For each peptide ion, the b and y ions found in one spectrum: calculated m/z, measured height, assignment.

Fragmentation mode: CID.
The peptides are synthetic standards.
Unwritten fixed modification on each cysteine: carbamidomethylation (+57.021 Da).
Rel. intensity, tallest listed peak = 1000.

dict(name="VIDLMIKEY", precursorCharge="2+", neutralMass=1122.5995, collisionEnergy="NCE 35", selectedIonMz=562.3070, mz=[182.08,213.16,311.12,328.19,342.18,398.72,439.22,441.27,456.23,471.77,512.77,552.30,572.31,683.34,685.40,796.43,813.49,911.45,942.53,1024.54], abundance=[230,230,120,320,30,20,530,240,30,180,20,570,250,550,540,180,240,1000,620,30], label=["y1","b2","y2","b3","y5^2+","y6^2+","y3","b4","y7^2+","b8^2+","y8^2+","y4","b5","y5","b6","y6","b7","y7","b8","y8"])

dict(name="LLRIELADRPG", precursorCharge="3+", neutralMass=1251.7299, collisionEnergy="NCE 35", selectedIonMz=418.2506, mz=[173.09,227.18,248.68,258.13,313.21,314.67,329.19,369.75,383.28,405.27,444.22,462.78,496.36,513.79,515.26,540.83,570.33,589.36,625.40,628.34,738.49], abundance=[20,90,30,230,260,280,110,500,70,290,800,30,80,1000,980,70,350,10,470,240,180], label=["y2","b2","b4^2+","y5^2+","b5^2+","y6^2+","y3","b6^2+","b3","b7^2+","y4","b8^2+","b4","y9^2+","y5","b9^2+","y10^2+","b10^2+","b5","y6","b6"])

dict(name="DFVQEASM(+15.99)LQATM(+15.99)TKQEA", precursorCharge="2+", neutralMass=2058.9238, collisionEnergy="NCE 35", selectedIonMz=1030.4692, mz=[347.16,362.17,475.25,490.23,576.30,619.27,642.30,685.82,690.31,721.34,723.33,777.34,785.86,824.38,849.89,857.39,895.42,899.42,921.42,924.38,972.96,985.95,1023.48,1037.46,1136.56,1165.52,1236.56,1283.60,1337.60,1370.63,1441.67,1484.64,1570.71,1585.69,1698.77,1713.78], abundance=[30,20,80,30,130,80,30,30,130,10,220,70,30,450,220,40,530,150,320,240,290,1000,20,170,190,300,380,80,200,260,140,110,90,100,20,130], label=["y3","b3","y4","b4","y5","b5","y11^2+","y12^2+","b6","y13^2+","y6","b7","y14^2+","y7","y15^2+","b15^2+","y8","y16^2+","b16^2+","b8","y17^2+","b17^2+","y9","b9","y10","b10","b11","y11","b12","y12","y13","b13","y14","b14","y15","b15"])

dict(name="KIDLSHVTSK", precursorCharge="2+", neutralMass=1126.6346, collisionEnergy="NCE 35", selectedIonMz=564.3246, mz=[234.14,242.19,286.16,329.68,335.19,347.70,357.21,386.22,397.23,434.26,443.74,447.76,470.30,491.27,500.28,557.33,571.32,658.35,694.39,771.44,793.46,886.46,894.50,981.54,999.55], abundance=[93,40,40,40,240,27,200,80,40,93,40,40,80,107,520,53,80,347,93,373,267,1000,173,227,613], label=["y2","b2","y5^2+","y6^2+","y3","b6^2+","b3","y7^2+","b7^2+","y4","y8^2+","b8^2+","b4","b9^2+","y9^2+","b5","y5","y6","b6","y7","b7","y8","b8","b9","y9"])

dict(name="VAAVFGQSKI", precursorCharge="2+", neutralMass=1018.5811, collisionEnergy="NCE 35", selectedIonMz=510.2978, mz=[171.11,242.15,260.20,266.66,340.19,341.22,347.23,389.73,425.25,444.75,460.76,475.29,488.29,532.31,545.31,673.37,679.38,760.40,778.45,849.48,888.49,920.52], abundance=[140,260,40,10,30,450,70,20,80,1000,70,60,630,340,50,140,770,190,190,440,770,40], label=["b2","b3","y2","y5^2+","y6^2+","b4","y3","y7^2+","y8^2+","b9^2+","y9^2+","y4","b5","y5","b6","b7","y6","b8","y7","y8","b9","y9"])

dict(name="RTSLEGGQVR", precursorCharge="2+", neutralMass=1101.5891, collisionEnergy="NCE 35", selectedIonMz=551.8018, mz=[175.12,258.16,458.27,459.27,516.29,587.31,644.34,645.33,701.36,829.42,845.45,928.48,946.50], abundance=[300,200,200,300,1000,800,100,200,100,700,500,700,500], label=["y1","b2","b4","y4","y5","b5","b6","y6","b7","b8","y8","b9","y9"])

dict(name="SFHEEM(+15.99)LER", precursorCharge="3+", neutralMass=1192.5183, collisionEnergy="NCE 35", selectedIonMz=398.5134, mz=[175.12,209.13,235.11,251.11,282.64,304.16,315.63,347.17,389.15,417.25,445.69,480.22,501.21,510.21,553.75,564.28,630.25,777.29], abundance=[138,53,106,96,149,564,53,43,809,1000,85,521,85,32,181,96,138,106], label=["y1","y3^2+","b2","b4^2+","y4^2+","y2","b5^2+","y5^2+","b6^2+","y3","b7^2+","y7^2+","b4","b8^2+","y8^2+","y4","b5","b6"])

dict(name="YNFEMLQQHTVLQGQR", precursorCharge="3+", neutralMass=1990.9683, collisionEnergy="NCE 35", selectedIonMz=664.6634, mz=[278.11,360.20,425.18,469.76,488.26,533.79,554.22,597.82,601.34,646.79,654.36,685.27,696.32,700.41,719.88,752.87,784.40,798.35,801.46,816.90,857.94,909.44,914.96], abundance=[150,30,50,30,30,30,30,90,130,60,190,20,50,20,310,20,330,30,10,20,1000,20,100], label=["b2","y3","b3","y8^2+","y4","y9^2+","b4","y10^2+","y5","b10^2+","y11^2+","b5","b11^2+","y6","y12^2+","b12^2+","y13^2+","b6","y7","b13^2+","y14^2+","b15^2+","y15^2+"])

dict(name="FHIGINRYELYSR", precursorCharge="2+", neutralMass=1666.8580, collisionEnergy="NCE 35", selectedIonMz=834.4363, mz=[262.15,285.13,398.22,419.74,425.21,455.24,501.27,538.30,550.78,565.79,568.32,607.32,622.33,635.83,667.34,682.37,692.37,703.86,747.38,760.90,830.40,838.47,986.51,1001.53,1100.55,1130.57,1243.66,1270.65,1383.74,1406.72,1493.75], abundance=[40,630,370,20,90,70,20,910,40,90,110,20,160,150,100,70,310,210,130,140,30,60,60,120,50,1000,190,70,30,200,190], label=["y2","b2","b3","b7^2+","y3","b4","b8^2+","y4","y8^2+","b9^2+","b5","y9^2+","b10^2+","y10^2+","y5","b6","y11^2+","b11^2+","b12^2+","y12^2+","y6","b7","y7","b8","y8","b9","b10","y10","y11","b11","b12"])

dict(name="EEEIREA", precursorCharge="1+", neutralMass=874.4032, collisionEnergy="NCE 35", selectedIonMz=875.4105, mz=[259.09,375.20,388.14,488.28,501.22,617.33,657.32,746.37,786.36], abundance=[50,20,300,620,80,270,340,50,1000], label=["b2","y3","b3","y4","b4","y5","b5","y6","b6"])

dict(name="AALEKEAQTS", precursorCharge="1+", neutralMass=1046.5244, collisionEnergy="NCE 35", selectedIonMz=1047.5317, mz=[385.21,513.30,535.24,642.35,663.33,713.38,792.37,841.44,905.46,942.49,976.49], abundance=[30,80,20,240,140,700,220,1000,130,840,50], label=["b4","b5","y5","b6","y6","b7","y7","b8","y8","b9","y9"])

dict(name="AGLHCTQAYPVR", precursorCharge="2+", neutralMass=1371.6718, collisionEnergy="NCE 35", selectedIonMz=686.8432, mz=[242.15,274.19,367.20,371.24,379.21,384.68,497.74,501.73,534.30,539.24,550.25,566.27,599.79,605.34,622.81,640.29,651.32,733.40,768.35,834.45,839.38,994.48,1002.45,1099.50,1131.54,1198.57,1244.62], abundance=[30,20,20,460,170,40,40,20,260,190,20,840,1000,220,210,100,260,190,90,400,170,680,430,10,70,90,10], label=["b3","y2","y6^2+","y3","b4","b7^2+","y8^2+","b9^2+","y4","b5","b10^2+","y9^2+","b11^2+","y5","y10^2+","b6","y11^2+","y6","b7","y7","b8","y8","b9","b10","y9","b11","y10"])

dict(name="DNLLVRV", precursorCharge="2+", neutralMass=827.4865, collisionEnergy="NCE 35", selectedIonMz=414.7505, mz=[230.08,274.19,300.22,343.16,356.21,357.24,373.26,456.25,486.34,555.31,599.42,711.41], abundance=[460,330,40,560,250,80,1000,410,980,160,410,160], label=["b2","y2","y5^2+","b3","b6^2+","y6^2+","y3","b4","y4","b5","y5","b6"])